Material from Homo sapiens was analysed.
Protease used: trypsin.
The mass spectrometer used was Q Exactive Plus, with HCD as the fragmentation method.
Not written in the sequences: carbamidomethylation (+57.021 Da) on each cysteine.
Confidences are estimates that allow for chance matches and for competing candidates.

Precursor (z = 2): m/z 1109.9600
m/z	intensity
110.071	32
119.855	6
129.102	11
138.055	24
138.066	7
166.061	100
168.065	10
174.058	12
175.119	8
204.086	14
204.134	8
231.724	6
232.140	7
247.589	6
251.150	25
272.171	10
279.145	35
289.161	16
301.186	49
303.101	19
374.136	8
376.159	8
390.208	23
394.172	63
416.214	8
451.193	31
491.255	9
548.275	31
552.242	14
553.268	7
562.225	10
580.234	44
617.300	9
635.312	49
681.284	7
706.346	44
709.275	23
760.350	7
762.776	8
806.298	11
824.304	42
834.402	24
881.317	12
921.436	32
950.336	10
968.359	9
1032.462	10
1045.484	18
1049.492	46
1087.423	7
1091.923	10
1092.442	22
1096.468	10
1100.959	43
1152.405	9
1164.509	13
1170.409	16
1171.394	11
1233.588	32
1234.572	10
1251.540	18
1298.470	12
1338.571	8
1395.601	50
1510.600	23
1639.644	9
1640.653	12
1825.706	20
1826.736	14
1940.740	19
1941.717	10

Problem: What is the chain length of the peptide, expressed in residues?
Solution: Residue count: 22.

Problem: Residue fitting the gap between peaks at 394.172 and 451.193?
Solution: The gap equals 57.021 and corresponds to glycine (G), which has a residue mass of 57.021.

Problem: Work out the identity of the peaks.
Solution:
- y1, 175.12
- y2, 232.14
- y3, 289.16
- y4, 390.21
- y5, 491.26
- y6, 548.28
- y7, 635.31
- y8, 706.35
- y9, 834.40
- y10, 921.44
- y11, 1049.49
- y12, 1164.51
- y13, 1251.54
- y14, 1338.57
- y15, 1395.60
- y20, 1940.74
- b1, 166.06
- b2, 279.15
- b3, 394.17
- b4, 451.19
- b5, 580.23
- b6, 709.28
- b7, 824.30
- b8, 881.32
- b9, 968.36
- b11, 1170.41
- b12, 1298.47
- y7-H2O, 617.30
- y11-NH3, 1032.46
- b3-H2O, 376.16
- b5-H2O, 562.23
- b7-H2O, 806.30
- b9-H2O, 950.34
- b11-H2O, 1152.41
- a1, 138.07
- a2, 251.15
- a5, 552.24
- a6, 681.28
- p-H2O++, 1100.96
- H immonium, 110.07

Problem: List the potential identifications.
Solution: (fo)-HLDGEEDGSSDQSQASGTTGGR, high

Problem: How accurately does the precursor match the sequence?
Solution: Compared with the calculated m/z (1109.9576), the error amounts to +2.2 ppm.